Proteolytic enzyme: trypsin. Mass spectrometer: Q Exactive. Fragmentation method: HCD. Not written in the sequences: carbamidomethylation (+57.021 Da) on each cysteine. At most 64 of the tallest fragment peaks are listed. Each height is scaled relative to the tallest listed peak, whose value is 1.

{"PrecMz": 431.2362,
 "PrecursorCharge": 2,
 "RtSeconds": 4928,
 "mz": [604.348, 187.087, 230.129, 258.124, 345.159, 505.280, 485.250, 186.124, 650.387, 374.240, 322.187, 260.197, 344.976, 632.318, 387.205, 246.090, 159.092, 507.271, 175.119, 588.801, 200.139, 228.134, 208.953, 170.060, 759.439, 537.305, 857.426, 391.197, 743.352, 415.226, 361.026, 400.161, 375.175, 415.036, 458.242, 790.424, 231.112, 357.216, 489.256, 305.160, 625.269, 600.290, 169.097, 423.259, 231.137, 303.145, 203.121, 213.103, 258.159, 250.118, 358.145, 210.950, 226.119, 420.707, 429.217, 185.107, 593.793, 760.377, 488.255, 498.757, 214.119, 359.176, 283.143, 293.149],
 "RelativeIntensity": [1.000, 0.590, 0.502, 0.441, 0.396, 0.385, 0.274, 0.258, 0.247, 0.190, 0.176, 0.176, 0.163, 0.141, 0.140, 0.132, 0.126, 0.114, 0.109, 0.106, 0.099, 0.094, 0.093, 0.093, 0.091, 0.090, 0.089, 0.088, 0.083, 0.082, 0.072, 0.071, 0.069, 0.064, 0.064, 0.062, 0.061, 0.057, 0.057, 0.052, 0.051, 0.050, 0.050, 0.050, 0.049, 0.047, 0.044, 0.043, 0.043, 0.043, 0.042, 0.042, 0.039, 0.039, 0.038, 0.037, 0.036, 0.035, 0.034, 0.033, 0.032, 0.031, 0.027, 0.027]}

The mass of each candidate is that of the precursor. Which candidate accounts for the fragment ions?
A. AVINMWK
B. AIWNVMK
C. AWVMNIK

Answer: C
Matching the b and y ions to the spectrum gives 1 for A, 2 for B and 6 for C.

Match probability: 99%
Annotation:
159.092: immonium W
230.129: a2
258.124: b2
260.197: y2
345.159: internal-VMN
357.216: y3-NH3
359.176: internal-MNI
374.240: y3
387.205: y6-NH3++
458.242: internal-VMNI
488.255: y4-NH3
505.280: y4
604.348: y5
790.424: y6